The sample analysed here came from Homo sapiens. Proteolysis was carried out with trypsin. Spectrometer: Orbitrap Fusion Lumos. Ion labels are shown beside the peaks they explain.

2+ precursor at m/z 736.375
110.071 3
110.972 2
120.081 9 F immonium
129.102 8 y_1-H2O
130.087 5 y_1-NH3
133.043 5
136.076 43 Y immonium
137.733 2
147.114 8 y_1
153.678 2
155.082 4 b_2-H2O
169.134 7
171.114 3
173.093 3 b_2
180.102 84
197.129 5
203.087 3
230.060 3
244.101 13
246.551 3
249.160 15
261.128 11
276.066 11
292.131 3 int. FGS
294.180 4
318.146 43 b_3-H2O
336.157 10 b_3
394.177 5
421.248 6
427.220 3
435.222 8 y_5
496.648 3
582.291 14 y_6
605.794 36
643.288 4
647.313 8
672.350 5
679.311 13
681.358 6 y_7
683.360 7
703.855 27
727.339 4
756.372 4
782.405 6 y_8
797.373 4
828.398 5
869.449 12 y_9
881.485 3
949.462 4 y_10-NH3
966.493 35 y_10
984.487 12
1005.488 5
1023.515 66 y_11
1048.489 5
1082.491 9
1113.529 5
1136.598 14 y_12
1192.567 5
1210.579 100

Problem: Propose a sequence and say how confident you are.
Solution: ATYIGPSTVFGSSGK (confident)